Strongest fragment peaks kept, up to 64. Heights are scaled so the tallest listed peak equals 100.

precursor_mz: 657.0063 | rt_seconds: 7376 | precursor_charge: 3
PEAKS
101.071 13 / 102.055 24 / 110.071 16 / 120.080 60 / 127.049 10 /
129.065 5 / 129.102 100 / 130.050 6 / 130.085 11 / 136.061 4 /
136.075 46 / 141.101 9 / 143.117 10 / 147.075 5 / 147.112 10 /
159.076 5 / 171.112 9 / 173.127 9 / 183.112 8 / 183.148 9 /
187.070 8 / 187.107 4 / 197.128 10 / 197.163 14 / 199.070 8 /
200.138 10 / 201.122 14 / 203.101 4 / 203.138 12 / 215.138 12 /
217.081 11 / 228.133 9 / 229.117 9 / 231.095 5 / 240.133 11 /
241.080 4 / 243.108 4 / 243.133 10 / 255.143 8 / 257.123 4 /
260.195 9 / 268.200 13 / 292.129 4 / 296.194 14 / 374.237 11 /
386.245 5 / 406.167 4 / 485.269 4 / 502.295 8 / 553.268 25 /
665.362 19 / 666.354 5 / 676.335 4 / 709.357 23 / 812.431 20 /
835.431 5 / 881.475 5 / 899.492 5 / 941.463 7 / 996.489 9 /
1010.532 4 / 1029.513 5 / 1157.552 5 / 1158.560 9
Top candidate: GGSVIRELSEEFYQNLK, near certain
PTMs: none | Formula: C87H137N23O29 | Calculated monoisotopic mass: 1967.9953 Da | Error: +0.9 ppm | Intensity explained: 49% | Backbone bonds with an ion: 9 of 16 | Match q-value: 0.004 | Protein: Acetylglutamate kinase (argB, P68729) | Species: Bacillus subtilis | Precursor neutral mass: 1967.997 Da | Termini: one end was not made by the enzyme | Stretches of unproven order: G1-L8
Identified fragments: 101.07 imm(Q), 102.06 imm(E), 120.08 imm(F), 129.10 y1-18, 130.09 y1-17, 136.08 imm(Y), 147.11 y1, 243.13 y4-17^2, 260.20 y2, 374.24 y3, 406.17 internal YQN, 485.27 y4-17, 502.30 y4, 665.36 y5, 812.43 y6, 881.48 b9-18, 899.49 b9, 941.46 y7, 1010.53 b10-18, 1157.55 y9

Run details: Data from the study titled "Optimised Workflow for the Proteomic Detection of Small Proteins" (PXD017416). Sample species: Bacillus subtilis subsp. subtilis str. 168. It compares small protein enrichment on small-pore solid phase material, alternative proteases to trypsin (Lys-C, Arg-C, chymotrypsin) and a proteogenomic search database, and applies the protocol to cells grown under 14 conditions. Conditions of this sample: strain: 168 trp+; material: cells (intracellular proteins); extract: Lys-C digest; method: Q Exactive, HCD. Enzyme: trypsin. Peptide fragmentation: HCD.